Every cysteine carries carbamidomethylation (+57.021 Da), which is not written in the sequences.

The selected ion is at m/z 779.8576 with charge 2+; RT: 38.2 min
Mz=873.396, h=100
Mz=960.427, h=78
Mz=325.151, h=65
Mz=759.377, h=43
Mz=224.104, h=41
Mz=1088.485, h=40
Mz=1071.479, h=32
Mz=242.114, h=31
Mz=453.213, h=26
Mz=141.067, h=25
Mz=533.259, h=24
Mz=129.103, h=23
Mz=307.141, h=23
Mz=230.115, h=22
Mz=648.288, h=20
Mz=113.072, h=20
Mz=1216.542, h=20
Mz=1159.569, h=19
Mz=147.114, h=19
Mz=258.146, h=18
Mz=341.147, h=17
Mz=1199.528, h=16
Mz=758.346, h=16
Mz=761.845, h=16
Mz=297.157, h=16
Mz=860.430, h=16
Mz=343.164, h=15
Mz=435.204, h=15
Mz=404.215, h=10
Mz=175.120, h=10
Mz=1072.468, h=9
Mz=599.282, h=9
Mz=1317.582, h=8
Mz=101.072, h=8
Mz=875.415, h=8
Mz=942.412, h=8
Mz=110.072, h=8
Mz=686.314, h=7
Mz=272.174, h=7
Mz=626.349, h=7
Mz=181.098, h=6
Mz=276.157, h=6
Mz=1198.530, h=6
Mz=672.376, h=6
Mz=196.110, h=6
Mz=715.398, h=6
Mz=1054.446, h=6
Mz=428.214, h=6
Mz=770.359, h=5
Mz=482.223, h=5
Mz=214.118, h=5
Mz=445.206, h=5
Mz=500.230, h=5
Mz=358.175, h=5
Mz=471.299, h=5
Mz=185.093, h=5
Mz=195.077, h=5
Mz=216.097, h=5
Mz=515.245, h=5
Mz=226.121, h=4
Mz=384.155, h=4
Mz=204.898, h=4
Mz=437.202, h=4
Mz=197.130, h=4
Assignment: [+43.0058]-PTTQQSPQDEQEK
ID confidence: 99%
Molecular formula: C62H99N19O28
Monoisotopic mass: 1557.6907 Da
Share of listed intensity explained: 74%
Bonds covered: 11 of 12
Protein: Vacuolar protein sorting-associated protein 35 (VPS35, Q96QK1)
Protein positions: 2-14
Organism: Homo sapiens
Observed mass: 1557.701 Da
Peaks accounted for: {"147.114": "y1", "276.157": "y2", "404.215": "y3", "533.259": "y4", "648.288": "y5", "873.396": "y7", "437.202": "y7^2+", "960.427": "y8", "1088.485": "y9", "1216.542": "y10", "1317.582": "y11", "141.067": "b1", "242.114": "b2", "343.164": "b3", "599.282": "b5", "686.314": "b6", "129.103": "y1-H2O", "258.146": "y2-H2O", "515.245": "y4-H2O", "758.346": "y6-H2O", "942.412": "y8-H2O", "1071.479": "y9-NH3", "1198.530": "y10-H2O", "1199.528": "y10-NH3", "224.104": "b2-H2O", "325.151": "b3-H2O", "453.213": "b4-H2O", "113.072": "a1", "214.118": "a2", "185.093": "internal SP", "216.097": "internal QS", "226.121": "internal PQ", "230.115": "internal TQ", "341.147": "internal PQD", "358.175": "internal TQQ", "445.206": "internal TQQS", "101.072": "imm. Q"}

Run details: The sample originates from Homo sapiens. Recorded for this sample: material: cell line; strain: IGROV1CP. Proteolysis was carried out with trypsin. The fragmentation method was HCD.